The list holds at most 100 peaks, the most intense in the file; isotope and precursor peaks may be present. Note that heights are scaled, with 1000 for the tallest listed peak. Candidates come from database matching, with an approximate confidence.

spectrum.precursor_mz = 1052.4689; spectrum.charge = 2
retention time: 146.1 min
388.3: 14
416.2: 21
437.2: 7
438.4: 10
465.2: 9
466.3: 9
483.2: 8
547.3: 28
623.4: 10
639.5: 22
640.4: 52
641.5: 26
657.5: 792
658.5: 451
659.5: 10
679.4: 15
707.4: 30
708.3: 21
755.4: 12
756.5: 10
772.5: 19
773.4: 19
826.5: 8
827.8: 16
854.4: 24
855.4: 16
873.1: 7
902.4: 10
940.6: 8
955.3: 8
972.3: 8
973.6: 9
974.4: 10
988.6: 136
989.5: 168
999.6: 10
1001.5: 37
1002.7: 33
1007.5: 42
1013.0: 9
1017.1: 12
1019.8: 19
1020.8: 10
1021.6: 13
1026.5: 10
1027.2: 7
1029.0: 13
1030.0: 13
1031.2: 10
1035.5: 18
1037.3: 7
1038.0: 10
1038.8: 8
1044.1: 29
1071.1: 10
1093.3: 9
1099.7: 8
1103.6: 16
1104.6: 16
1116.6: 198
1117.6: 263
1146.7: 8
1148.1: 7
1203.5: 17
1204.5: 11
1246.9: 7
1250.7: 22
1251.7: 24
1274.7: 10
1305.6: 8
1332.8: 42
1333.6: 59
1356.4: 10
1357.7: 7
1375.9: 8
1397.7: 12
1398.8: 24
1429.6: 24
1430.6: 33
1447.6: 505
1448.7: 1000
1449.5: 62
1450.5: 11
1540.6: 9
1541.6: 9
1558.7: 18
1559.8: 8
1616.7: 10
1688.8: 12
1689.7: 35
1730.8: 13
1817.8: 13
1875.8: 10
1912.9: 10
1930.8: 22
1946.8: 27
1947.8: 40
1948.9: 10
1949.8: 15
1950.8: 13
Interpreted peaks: 657.5 is y6, 988.6 is y9 +SED, 1250.7 is y11 +FD, 416.2 is b2 +[+229.1629]-GE, 547.3 is b3 +M, 707.4 is b4 +C[+57.0215], 854.4 is b5 +F, 1001.5 is b6 +F, 1116.6 is b7 +D, 1332.8 is b9 +SE, 1447.6 is b10 +D, 639.5 is y6-H2O, 640.4 is y6-NH3, 1429.6 is b10-H2O, 1430.6 is b10-NH3, 641.5 is y6-NH3 iso1, 658.5 is y6 iso1, 855.4 is b5 iso1
Peptide call: [+229.1629]-GEMC[+57.0215]FFDSEDPANSLR (99%)
PTMs: a TMT 6/10/11-plex tag on the N-terminus and carbamidomethylation on C4
Elemental formula: C86[13C]4H135N22[15N]O31S2
Theoretical neutral mass: 2102.9240 Da
Backbone bonds with an ion: 8 of 15
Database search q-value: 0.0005
Protein: Integral membrane protein 2A (ITM2A, O43736)
Residues: 87-102
Neutral mass: 2102.923 Da
Order not fixed by the main ion series: G1-E2, S8-E9, P11-R16

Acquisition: This one is from Homo sapiens. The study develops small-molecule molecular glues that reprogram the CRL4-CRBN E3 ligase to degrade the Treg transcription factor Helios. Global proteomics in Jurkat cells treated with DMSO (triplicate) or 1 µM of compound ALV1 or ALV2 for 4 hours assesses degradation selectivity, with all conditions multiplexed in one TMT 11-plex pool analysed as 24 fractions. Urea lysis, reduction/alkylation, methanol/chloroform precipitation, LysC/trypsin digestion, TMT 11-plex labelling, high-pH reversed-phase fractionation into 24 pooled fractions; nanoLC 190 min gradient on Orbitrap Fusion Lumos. Experimental condition: run type: fraction series; strain: Jurkat; material: cells; health: T-cell acute lymphoblastic leukemia cell line; time: 4 hours; tmt channels: vehicle (DMSO) x3, ALV1 1 µM, ALV2 1 µM; fraction: 13. Proteolytic enzyme: trypsin. Instrument: Orbitrap Fusion Lumos; fragmentation: CID. MS2 resolution: low (0.5 m/z tolerance).